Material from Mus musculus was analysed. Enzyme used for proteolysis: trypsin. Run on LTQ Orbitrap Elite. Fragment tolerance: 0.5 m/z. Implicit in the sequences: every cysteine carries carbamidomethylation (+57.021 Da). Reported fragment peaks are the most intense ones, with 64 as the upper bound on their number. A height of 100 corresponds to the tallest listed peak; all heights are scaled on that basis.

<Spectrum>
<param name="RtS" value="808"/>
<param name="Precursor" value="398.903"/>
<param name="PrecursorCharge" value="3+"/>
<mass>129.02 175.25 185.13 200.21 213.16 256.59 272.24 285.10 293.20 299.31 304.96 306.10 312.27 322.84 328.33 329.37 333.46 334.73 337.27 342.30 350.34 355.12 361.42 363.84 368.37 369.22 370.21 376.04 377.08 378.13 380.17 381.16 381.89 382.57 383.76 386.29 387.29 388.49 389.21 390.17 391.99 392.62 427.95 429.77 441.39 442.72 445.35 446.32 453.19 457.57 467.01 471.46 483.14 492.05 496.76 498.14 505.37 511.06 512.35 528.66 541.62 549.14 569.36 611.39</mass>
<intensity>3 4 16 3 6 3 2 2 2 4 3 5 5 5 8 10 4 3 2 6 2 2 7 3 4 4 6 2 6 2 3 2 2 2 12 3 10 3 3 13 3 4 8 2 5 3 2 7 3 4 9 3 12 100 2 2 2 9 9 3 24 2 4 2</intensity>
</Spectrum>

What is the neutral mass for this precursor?
1193.687 Da, found by subtracting 1.00728 from the m/z and multiplying the difference by 3.

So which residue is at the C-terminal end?
Arginine [R].

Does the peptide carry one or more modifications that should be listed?
Nope.

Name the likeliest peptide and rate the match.
LVKDKVAEHR (0.99)

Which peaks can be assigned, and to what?
175.25 [y1], 185.13 [a2], 213.16 [b2], 312.27 [y2], 427.95 [y7^2], 441.39 [y3], 492.05 [y8^2], 511.06 [b9^2], 512.35 [y4], 541.62 [y9^2], 611.39 [y5]